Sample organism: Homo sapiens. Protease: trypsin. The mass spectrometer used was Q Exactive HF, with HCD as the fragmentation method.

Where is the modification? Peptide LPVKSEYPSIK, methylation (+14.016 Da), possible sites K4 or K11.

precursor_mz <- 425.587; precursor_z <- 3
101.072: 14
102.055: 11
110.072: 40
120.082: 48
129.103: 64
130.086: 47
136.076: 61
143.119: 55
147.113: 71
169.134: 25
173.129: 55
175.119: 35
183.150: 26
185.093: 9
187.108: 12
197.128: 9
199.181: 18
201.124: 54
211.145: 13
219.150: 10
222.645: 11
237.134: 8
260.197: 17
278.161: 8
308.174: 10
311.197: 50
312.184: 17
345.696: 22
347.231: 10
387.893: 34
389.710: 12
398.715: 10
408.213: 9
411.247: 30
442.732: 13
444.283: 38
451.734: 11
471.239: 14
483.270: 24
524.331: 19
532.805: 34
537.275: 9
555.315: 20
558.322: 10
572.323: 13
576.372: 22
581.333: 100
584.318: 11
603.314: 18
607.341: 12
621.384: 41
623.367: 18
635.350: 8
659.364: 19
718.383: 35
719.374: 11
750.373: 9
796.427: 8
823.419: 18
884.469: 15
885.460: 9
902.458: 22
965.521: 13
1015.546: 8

The location is K4: LPVK[Methyl]SEYPSIK. It is K4, and not K11, that fits y1 at 147.113, y4 at 444.283 and y7 at 823.419.

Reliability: very likely, 90%
Peaks accounted for: 581.333 = y10++, 147.113 = y1, 129.103 = y1-H2O, 136.076 = immonium Y, 130.086 = y1-NH3, 444.283 = y4, 718.383 = y6-H2O, 532.805 = y9++, 387.893 = y10+++, 183.150 = a2, 483.270 = y8++, 555.315 = PVK[Methyl]SE internal, 823.419 = y7, 260.197 = y2, 965.521 = y8, 572.323 = y10-H2O++, 211.145 = b2, 607.341 = y5, 222.645 = y4++, 719.374 = y6-NH3, 102.055 = immonium E, 347.231 = y3, 1015.546 = b9